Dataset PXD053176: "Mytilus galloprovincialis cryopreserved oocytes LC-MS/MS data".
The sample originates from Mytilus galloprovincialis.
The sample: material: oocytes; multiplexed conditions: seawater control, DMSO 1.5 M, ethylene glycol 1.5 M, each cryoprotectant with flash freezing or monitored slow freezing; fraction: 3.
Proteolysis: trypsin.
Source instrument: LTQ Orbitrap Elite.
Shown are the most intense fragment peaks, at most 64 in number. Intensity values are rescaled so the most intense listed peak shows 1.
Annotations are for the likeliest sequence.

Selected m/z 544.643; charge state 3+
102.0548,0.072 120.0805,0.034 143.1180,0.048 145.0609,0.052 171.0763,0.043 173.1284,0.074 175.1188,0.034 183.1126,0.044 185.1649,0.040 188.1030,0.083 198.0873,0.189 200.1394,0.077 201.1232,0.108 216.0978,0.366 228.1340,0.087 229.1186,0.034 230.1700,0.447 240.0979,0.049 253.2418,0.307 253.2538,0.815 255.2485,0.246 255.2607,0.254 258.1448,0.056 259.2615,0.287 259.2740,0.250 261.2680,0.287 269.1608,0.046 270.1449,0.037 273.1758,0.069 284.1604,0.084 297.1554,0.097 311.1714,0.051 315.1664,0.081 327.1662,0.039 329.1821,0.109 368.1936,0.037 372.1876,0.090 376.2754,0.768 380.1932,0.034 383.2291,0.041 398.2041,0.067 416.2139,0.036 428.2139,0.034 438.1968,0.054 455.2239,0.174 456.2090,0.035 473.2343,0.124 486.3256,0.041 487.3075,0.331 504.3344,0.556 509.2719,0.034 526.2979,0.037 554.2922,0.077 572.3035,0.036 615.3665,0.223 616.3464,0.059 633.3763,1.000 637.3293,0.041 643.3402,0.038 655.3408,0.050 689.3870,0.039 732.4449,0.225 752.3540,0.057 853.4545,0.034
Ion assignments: 633.3763 y3 | 376.2754 y1 | 504.3344 y2 | 230.1700 intact tag | 216.0978 int NT | 487.3075 y2-NH3 | 732.4449 y4 | 615.3665 y3-H2O | 198.0873 int NT-H2O | 455.2239 b5-H2O | 473.2343 b5 | 329.1821 int INT | 201.1232 int TV | 297.1554 int NTV-H2O | 372.1876 b4 | 228.1340 int IN | 188.1030 int NT-CO | 315.1664 int NTV | 554.2922 b6-H2O | 200.1394 int IN-CO | 173.1284 int TV-CO | 102.0548 Imm-E | 616.3464 y3-NH3 | 258.1448 b3 | 145.0609 b2 | 311.1714 int INT-H2O | 655.3408 b7-H2O | 183.1126 int TV-H2O | 486.3256 y2-H2O | 572.3035 b6 | 416.2139 int NTVT | 456.2090 b5-NH3 | 229.1186 int VE
Best hit: SGINTVTNLVEQK(tmt)
Confidence in the match: 99%
Modifications: a TMT 6/10/11-plex tag on K13
Elemental formula: C67[13C]4H123N18[15N]O24
Bonds covered: 9 of 12
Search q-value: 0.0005
Taxon: Mytilus galloprovincialis
Precursor neutral mass: 1630.907 Da